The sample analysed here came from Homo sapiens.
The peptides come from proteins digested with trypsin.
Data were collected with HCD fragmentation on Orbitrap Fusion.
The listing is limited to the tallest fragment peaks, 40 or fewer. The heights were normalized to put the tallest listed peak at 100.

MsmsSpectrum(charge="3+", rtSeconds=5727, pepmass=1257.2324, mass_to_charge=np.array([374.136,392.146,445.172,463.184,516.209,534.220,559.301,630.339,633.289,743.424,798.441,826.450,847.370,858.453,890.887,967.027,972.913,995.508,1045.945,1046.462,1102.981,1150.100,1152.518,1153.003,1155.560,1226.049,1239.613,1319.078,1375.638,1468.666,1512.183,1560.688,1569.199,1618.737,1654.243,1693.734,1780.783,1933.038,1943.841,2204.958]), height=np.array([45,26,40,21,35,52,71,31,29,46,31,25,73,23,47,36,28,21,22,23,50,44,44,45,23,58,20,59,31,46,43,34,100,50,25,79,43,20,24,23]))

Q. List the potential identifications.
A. EFDAAVNSGELWFVNFYSPGC[Carbamidomethyl]SHC[Carbamidomethyl]HDLAPTWR
Conf.: 0.99

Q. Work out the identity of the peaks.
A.
374.14 b3-H2O
392.15 b3
445.17 b4-H2O
463.18 b4
516.21 b5-H2O
534.22 b5
559.30 y4
630.34 y5
633.29 b6
743.42 y6
847.37 y14^2
858.45 y7
890.89 y15^2
995.51 y8
1045.95 y17^2
1102.98 y18^2
1152.52 y19^2
1226.05 y20^2
1319.08 y21^2
1375.64 y22^2
1468.67 y24^2
1512.18 y25^2
1560.69 y26-NH3^2
1569.20 y26^2
1618.74 y27^2
1654.24 y28^2
1693.73 y14
1780.78 y15
1943.84 y16
2204.96 y18

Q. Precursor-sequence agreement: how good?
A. By calculation the m/z is 1257.2244, which means an error of +6.3 ppm.

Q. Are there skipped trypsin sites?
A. Zero missed sites.

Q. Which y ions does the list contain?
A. y4, y5, y6, y7, y8, y14, y15, y16, y17, y18, y19, y20, y21, y22, y24, y25, y26, y27 and y28.